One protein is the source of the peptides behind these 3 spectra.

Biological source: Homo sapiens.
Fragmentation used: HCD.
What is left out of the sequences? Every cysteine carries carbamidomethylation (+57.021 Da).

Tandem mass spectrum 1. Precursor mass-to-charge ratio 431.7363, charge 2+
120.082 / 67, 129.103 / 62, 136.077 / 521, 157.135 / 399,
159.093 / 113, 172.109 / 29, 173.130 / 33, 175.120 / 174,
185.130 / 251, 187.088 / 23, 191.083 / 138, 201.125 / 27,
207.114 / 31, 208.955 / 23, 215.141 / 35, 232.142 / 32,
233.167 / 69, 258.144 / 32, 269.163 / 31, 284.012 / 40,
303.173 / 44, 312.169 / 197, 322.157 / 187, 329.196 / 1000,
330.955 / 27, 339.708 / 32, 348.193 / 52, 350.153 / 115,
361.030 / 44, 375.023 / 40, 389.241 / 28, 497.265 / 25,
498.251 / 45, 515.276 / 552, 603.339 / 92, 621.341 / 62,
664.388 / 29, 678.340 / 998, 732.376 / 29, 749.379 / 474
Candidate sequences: {"LAYWPGR": "99%"}
Labelled peaks:
  329.20 y3
  678.34 y5
  515.28 y4
  136.08 Y immonium
  749.38 y6
  157.14 a2
  185.13 b2
  312.17 y3-NH3
  322.16 internal YW-CO
  175.12 y1
  350.15 internal YW
  159.09 W immonium
  348.19 b3
  498.25 y4-NH3
  258.14 y4²⁺
  232.14 y2
  497.27 y4-H2O

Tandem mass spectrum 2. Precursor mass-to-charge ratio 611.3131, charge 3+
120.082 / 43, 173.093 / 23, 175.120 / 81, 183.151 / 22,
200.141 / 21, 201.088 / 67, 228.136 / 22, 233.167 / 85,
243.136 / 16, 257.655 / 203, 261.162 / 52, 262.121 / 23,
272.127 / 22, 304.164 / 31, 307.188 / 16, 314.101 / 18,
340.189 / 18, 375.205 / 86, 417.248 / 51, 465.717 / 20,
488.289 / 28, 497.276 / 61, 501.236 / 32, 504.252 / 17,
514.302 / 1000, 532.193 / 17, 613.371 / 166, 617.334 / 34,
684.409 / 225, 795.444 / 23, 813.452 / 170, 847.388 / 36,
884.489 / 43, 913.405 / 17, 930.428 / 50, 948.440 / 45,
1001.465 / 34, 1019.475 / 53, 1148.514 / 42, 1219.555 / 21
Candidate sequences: {"IFNLEDDTAEAVPLER": "99%"}
Labelled peaks:
  514.30 y4
  684.41 y6
  257.66 y4²⁺
  813.45 y7
  613.37 y5
  375.21 b3
  233.17 a2
  175.12 y1
  201.09 internal AE
  497.28 y4-NH3
  1019.48 b9
  261.16 b2
  417.25 y3
  930.43 b8-H2O
  948.44 b8
  120.08 F immonium
  884.49 y8
  1148.51 b10
  847.39 b7
  1001.47 b9-H2O
  617.33 b5
  304.16 y2
  488.29 b4
  173.09 internal TA
  262.12 internal FN
  795.44 y7-H2O
  272.13 internal AEA
  228.14 internal NL
  200.14 internal NL-CO
  1219.56 b11
  340.19 internal PLE
  504.25 internal FNLE
  307.19 y5²⁺
  243.14 internal LE

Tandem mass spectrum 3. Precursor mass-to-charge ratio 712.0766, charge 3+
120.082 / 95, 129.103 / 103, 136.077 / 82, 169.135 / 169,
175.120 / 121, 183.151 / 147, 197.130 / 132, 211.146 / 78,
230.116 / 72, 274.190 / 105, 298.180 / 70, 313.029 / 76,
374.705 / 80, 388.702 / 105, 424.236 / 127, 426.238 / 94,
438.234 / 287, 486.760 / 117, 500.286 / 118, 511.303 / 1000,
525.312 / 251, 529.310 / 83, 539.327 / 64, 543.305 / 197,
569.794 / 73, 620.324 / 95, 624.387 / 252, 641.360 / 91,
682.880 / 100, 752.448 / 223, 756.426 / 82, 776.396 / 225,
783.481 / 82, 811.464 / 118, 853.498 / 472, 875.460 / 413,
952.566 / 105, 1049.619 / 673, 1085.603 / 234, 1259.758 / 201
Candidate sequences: {"VALAHM[+15.9949]HVPLPVTQLPAAPR": "99%"}
Labelled peaks:
  511.30 y5
  1049.62 y10
  853.50 y8
  875.46 b8
  438.23 b8²⁺
  624.39 y6
  525.31 y10²⁺
  1085.60 b10
  776.40 b7
  752.45 y7
  1259.76 y12
  543.31 b10²⁺
  169.14 internal VP-CO
  183.15 internal PL-CO
  197.13 internal VP
  175.12 y1
  811.46 b8-CH4SO
  486.76 b9²⁺
  388.70 b7²⁺
  952.57 y9
  682.88 b13-H2O²⁺
  426.24 internal PVTQ
  641.36 b12²⁺
  211.15 internal PL
  230.12 internal TQ
  298.18 internal PVT
  539.33 internal PVTQL

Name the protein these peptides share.
Arylsulfatase G (ARSG, Q96EG1).

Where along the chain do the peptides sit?
VALAHMHVPLPVTQLPAAPR (245-264), LAYWPGR (346-352), IFNLEDDTAEAVPLER (455-470).

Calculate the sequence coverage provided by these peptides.
43 of 525 residues, which is 8%.